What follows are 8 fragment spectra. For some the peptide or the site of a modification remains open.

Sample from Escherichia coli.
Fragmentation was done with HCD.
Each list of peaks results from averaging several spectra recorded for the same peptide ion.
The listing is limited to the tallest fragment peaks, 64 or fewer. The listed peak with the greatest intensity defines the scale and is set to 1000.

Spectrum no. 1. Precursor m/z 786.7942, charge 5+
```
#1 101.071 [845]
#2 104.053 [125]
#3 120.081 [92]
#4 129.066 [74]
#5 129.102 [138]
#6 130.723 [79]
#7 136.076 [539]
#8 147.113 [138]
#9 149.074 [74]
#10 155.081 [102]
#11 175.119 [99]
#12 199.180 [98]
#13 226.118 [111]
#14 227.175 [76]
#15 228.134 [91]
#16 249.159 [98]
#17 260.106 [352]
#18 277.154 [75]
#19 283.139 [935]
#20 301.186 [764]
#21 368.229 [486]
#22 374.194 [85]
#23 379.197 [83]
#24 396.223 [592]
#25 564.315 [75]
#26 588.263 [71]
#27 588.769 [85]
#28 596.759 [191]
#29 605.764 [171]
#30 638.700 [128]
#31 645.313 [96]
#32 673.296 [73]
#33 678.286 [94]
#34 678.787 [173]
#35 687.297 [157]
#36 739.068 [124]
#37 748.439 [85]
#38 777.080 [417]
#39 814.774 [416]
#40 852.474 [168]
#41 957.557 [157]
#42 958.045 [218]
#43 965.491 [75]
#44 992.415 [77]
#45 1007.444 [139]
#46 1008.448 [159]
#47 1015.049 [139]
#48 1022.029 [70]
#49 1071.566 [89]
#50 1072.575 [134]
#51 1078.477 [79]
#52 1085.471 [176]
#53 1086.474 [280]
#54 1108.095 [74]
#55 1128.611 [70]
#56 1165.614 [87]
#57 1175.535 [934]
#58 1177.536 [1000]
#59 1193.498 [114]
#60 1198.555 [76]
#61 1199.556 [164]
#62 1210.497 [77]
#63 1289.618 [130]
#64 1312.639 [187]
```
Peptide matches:
- QGQWHVSDASN(+0.98)YLLN(+0.98)ADDPAHIALRPSATSLAQVPGK (confidence 90%)
Peak identities: 101.071 is a1, 129.102 is y1-H2O, 136.076 is imm(Y), 147.113 is y1, 301.186 is y3, 396.223 is internal AQVP, 638.700 is y19^3, 678.787 is b12-H2O^2, 739.068 is y22^3, 748.439 is y15^2, 957.557 is y19^2, 958.045 is y19^2 isotope, 992.415 is b9-NH3, 1015.049 is y20^2, 1072.575 is y21^2, 1078.477 is b10-H2O, 1108.095 is y22^2, 1165.614 is y23^2, 1193.498 is b11-H2O

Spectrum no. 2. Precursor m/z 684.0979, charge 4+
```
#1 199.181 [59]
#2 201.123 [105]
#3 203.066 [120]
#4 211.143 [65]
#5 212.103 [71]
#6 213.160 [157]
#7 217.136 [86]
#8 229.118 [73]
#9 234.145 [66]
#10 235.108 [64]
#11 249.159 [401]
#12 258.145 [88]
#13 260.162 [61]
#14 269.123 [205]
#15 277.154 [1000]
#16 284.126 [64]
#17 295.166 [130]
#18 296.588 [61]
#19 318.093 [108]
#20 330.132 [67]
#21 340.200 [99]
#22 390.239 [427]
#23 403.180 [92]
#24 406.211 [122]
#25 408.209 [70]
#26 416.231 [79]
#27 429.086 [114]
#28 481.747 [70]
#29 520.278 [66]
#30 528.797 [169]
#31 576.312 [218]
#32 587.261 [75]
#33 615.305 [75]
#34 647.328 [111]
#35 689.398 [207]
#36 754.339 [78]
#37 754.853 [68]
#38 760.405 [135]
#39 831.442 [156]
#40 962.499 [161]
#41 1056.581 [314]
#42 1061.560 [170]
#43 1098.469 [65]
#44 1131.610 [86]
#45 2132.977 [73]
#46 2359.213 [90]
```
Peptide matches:
- PNVHQAIAMVESDDVAPGNVLGIMQK (confidence 90%)
Peak identities: 212.103 is b2, 258.145 is y2-NH3, 269.123 is internal PGN, 318.093 is internal SDD, 330.132 is internal DDV, 406.211 is y3, 416.231 is b8^2, 481.747 is b9^2, 520.278 is y10-NH3^2, 528.797 is y10^2, 576.312 is y5, 647.328 is b6, 689.398 is y6, 754.339 is b14^2, 754.853 is b14^2 isotope, 760.405 is b7, 831.442 is b8, 962.499 is b9, 1056.581 is y10, 1061.560 is b10

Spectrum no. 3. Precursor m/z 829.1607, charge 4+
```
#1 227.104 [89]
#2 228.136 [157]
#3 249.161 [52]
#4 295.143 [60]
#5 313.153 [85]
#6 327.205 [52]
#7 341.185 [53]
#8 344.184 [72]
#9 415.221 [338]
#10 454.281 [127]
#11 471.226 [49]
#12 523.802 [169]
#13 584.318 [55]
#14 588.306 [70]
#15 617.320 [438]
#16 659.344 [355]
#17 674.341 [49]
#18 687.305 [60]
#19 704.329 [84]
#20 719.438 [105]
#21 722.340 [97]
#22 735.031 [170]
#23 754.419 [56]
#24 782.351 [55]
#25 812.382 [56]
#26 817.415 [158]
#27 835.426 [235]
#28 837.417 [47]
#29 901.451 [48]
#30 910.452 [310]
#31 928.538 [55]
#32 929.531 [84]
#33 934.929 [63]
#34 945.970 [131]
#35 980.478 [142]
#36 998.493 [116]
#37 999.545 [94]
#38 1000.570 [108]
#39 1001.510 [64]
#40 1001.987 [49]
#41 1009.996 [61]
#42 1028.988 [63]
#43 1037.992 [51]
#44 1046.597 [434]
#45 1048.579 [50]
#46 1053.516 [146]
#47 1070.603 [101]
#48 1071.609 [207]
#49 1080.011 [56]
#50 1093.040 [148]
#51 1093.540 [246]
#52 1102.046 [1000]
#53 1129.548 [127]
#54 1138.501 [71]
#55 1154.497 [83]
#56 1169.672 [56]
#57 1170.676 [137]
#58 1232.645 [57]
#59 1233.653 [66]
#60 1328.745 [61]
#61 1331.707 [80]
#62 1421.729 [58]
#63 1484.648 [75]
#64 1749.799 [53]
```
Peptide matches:
- QEYTSLLYIPSQAPWDMWNRDHKHGLK (confidence 90%)
Peak identities: 295.143 is internal PSQ-H2O, 313.153 is internal PSQ, 454.281 is y4, 704.329 is b6-H2O, 719.438 is y6, 722.340 is b6, 735.031 is y18^3, 817.415 is b7-H2O, 835.426 is b7, 901.451 is y14-H2O^2, 910.452 is y14^2, 945.970 is y15^2, 980.478 is b8-H2O, 998.493 is b8, 1009.996 is y16^2, 1053.516 is y17^2, 1093.040 is y18-H2O^2, 1093.540 is y18-H2O^2 isotope, 1102.046 is y18^2, 1421.729 is y11

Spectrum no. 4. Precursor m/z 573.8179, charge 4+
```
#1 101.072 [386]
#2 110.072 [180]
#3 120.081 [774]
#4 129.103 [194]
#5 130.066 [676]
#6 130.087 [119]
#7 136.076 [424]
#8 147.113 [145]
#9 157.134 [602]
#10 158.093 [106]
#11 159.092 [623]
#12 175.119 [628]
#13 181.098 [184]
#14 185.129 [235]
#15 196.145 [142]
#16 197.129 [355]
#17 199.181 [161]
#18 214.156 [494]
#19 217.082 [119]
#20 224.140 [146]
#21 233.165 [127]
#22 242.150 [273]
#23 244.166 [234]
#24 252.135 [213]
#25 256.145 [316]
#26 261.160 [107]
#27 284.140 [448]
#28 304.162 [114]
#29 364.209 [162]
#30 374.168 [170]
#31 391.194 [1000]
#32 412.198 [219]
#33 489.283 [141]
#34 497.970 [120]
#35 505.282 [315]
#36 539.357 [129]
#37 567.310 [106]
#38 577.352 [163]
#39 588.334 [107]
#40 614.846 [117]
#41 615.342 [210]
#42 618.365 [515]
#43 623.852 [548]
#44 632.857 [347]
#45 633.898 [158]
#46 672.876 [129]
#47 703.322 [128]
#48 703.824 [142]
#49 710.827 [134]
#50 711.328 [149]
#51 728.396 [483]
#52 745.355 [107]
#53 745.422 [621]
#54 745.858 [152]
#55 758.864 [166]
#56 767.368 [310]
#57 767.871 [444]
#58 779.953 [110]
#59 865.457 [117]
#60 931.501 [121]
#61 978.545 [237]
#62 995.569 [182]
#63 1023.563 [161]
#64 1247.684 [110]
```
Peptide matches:
- QLFDKLHLPTAPWQLLSER (confidence 90%)
Peak identities: 101.072 is a1, 110.072 is imm(H), 120.081 is imm(F), 158.093 is y1-NH3, 159.092 is imm(W), 175.119 is y1, 214.156 is a2, 217.082 is internal SE, 224.140 is b2-H2O, 233.165 is internal LF-CO, 242.150 is b2, 256.145 is internal PW-CO, 261.160 is internal LF, 284.140 is internal PW, 304.162 is y2, 364.209 is b6-H2O^2, 374.168 is y3-NH3, 391.194 is y3, 412.198 is internal PWQ, 489.283 is b8-H2O^2, 588.334 is b10-H2O^2, 623.852 is b11-H2O^2, 632.857 is b11^2, 672.876 is b12-NH3^2, 728.396 is b6-NH3, 745.422 is b6, 865.457 is b7-NH3, 931.501 is y7, 978.545 is b8-NH3, 995.569 is b8, 1247.684 is b11-NH3

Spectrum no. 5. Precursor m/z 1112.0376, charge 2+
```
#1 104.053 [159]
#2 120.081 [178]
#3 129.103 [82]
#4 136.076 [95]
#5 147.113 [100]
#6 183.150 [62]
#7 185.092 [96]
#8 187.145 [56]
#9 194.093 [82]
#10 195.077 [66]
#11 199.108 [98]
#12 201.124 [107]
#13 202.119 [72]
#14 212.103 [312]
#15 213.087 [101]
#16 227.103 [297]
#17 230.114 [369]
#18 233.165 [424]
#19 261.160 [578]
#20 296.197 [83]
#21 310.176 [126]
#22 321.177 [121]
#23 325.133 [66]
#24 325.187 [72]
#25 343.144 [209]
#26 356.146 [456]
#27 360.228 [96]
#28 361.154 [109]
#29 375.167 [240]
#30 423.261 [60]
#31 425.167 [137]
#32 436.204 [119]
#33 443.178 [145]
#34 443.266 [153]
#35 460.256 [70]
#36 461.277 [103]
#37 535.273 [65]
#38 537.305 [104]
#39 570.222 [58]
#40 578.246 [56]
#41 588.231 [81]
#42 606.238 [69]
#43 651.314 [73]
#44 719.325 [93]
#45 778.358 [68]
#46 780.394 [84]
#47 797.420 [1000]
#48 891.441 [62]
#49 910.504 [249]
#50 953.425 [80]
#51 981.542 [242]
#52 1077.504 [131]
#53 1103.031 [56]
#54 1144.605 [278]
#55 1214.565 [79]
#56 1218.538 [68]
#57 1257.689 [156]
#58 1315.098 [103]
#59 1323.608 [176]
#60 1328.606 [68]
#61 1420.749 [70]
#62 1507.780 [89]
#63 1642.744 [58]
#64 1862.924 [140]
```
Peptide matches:
- QTMPEESYLYALPYNLYK (confidence 99%)
Peak identities: 104.053 is imm(M), 129.103 is y1-H2O, 136.076 is imm(Y), 147.113 is y1, 199.108 is internal PE-CO, 202.119 is a2, 212.103 is b2-H2O, 213.087 is b2-NH3, 227.103 is internal PE, 230.114 is b2, 310.176 is y2, 343.144 is b3-H2O, 356.146 is internal PEE, 361.154 is b3, 375.167 is internal PYN, 423.261 is y3, 443.178 is internal PEES, 461.277 is internal LYAL, 537.305 is y4, 570.222 is b5-NH3, 606.238 is internal PEESY, 651.314 is internal PYNLY, 719.325 is internal PEESYL, 780.394 is y6-NH3, 797.420 is y6, 910.504 is y7, 981.542 is y8, 1103.031 is parent-H2O^2, 1144.605 is y9, 1257.689 is y10, 1420.749 is y11, 1507.780 is y12, 1862.924 is y15

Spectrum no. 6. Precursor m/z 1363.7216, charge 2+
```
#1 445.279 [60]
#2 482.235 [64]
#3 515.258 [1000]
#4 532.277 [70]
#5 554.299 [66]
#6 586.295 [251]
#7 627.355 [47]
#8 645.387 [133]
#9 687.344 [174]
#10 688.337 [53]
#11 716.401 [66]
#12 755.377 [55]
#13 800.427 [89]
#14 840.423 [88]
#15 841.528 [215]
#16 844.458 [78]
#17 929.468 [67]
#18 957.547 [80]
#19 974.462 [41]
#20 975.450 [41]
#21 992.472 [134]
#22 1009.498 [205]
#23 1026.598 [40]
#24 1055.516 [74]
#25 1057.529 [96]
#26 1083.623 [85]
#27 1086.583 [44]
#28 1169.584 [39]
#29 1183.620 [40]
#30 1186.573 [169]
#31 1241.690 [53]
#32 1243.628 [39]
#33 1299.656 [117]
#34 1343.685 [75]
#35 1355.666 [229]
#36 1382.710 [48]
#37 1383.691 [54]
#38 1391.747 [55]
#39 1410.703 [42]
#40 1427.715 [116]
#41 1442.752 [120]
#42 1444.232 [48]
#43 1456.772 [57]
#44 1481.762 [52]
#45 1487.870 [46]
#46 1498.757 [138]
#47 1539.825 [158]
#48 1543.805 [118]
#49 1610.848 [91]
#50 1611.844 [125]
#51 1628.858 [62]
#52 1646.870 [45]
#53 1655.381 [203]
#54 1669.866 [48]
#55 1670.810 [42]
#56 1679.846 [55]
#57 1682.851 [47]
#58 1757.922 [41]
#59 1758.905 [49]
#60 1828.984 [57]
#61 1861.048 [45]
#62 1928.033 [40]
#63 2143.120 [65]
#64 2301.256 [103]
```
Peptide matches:
- PNN(+0.98)VPYIVATITSNSAGGQPVSLANLK (confidence 50%)
- PN(+0.98)NVPYIVATITSNSAGGQPVSLANLK (confidence 35%)
Same sequence; the site is what is uncertain.
Peak identities for the first candidate: 445.279 is y4, 645.387 is y6, 841.528 is y8, 1026.598 is y10, 1083.623 is y11, 1183.620 is b11, 1241.690 is y13, 1442.752 is y15, 1543.805 is y16, 1682.851 is b17-H2O, 1757.922 is b18, 1758.905 is b18 isotope, 1828.984 is y19, 1928.033 is y20, 2301.256 is y23

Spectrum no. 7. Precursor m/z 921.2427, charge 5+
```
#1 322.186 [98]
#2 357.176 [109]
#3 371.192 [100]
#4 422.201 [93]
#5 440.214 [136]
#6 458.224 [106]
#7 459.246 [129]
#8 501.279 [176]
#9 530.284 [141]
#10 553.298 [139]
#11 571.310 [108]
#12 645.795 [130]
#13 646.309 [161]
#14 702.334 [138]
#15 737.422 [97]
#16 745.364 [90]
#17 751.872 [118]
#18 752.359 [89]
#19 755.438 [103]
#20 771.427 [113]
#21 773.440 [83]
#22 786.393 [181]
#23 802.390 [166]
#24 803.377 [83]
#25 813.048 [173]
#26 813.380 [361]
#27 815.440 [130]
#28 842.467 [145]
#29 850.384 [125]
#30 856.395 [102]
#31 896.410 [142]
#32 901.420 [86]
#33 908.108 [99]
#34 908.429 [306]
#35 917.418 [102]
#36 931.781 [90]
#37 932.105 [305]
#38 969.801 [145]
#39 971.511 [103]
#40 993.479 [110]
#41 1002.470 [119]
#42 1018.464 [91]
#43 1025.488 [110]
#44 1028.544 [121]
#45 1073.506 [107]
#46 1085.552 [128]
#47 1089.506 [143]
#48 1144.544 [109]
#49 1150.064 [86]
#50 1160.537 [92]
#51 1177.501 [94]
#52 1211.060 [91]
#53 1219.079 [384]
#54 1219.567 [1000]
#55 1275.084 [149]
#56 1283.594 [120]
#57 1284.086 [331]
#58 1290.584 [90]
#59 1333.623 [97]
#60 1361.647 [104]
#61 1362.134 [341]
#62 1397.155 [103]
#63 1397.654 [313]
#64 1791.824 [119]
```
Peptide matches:
- QRGDFVMFEGAQGTLLDIDHGTYPYVTSSN(+0.98)TTAGGVATGSGLGPR (confidence 60%)
Peak identities: 322.186 is y7^2, 752.359 is y17^2, 815.440 is y9, 971.511 is y11, 1028.544 is y12, 1144.544 is b21^2, 1333.623 is y40^3, 1397.654 is b25-H2O^2

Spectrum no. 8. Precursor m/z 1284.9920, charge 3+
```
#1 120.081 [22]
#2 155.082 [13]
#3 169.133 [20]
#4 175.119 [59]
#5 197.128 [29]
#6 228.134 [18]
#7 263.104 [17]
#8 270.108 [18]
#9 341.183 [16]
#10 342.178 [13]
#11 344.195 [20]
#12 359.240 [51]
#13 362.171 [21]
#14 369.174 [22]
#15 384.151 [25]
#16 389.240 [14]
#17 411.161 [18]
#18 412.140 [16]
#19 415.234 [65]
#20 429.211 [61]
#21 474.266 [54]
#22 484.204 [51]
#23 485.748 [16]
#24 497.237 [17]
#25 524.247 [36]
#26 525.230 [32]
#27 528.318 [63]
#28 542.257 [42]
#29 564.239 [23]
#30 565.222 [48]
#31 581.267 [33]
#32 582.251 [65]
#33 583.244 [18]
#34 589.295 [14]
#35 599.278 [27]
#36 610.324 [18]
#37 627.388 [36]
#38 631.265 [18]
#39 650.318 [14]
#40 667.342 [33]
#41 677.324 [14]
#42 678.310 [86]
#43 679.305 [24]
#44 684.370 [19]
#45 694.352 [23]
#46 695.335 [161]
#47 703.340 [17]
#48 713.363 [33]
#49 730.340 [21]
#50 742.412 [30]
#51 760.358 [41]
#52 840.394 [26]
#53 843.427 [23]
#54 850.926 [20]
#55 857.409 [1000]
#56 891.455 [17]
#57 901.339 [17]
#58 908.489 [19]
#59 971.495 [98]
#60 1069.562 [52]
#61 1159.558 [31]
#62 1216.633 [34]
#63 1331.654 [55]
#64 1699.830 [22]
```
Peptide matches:
- QVANLSPQTVEQNAAIFAEAEGLLGSNENVNAALLEK (confidence 60%)
- LNGIELEDYTLTAGEMIRHTPPEVIYHRISASAR (confidence 10%)
More than one peptide fits the precursor and some of the fragments.
Peak identities for the first candidate: 120.081 is imm(F), 228.134 is b2, 389.240 is y3, 627.388 is y6-NH3